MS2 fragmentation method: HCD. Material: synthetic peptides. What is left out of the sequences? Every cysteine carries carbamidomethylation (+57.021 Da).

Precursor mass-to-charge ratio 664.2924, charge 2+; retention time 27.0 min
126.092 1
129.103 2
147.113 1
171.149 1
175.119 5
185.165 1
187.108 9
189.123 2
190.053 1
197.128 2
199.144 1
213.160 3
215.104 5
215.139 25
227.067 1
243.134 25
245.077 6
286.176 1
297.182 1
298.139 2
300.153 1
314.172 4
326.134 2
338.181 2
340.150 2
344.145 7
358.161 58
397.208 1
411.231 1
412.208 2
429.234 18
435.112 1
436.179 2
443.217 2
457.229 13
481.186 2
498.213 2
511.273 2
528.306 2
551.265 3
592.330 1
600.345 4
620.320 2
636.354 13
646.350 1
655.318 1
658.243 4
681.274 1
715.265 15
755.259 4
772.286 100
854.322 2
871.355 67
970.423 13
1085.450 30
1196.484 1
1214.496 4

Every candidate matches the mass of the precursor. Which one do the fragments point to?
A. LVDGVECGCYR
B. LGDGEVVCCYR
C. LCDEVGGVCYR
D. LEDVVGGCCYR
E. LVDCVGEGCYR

LEDVVGGCCYR, choice D.

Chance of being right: 0.99
Assigned peaks:
| m/z | ion |
|---|---|
| 175.119 | y1 |
| 338.181 | y2 |
| 498.213 | y3 |
| 658.243 | y4 |
| 715.265 | y5 |
| 772.286 | y6 |
| 871.355 | y7 |
| 436.179 | y7²⁺ |
| 970.423 | y8 |
| 1085.450 | y9 |
| 1214.496 | y10 |
| 243.134 | b2 |
| 358.161 | b3 |
| 457.229 | b4 |
| 481.186 | y3-NH3 |
| 755.259 | y6-NH3 |
| 854.322 | y7-NH3 |
| 1196.484 | y10-H2O |
| 340.150 | b3-H2O |
| 215.139 | a2 |
| 429.234 | a4 |
| 171.149 | VV-CO internal |
| 187.108 | DV-CO internal |
| 199.144 | VV internal |
| 215.104 | DV internal |
| 227.067 | ED-H2O internal |
| 245.077 | ED internal |
| 314.172 | DVV internal |
| 326.134 | EDV-H2O internal |
| 344.145 | EDV internal |
| 435.112 | GGCC internal |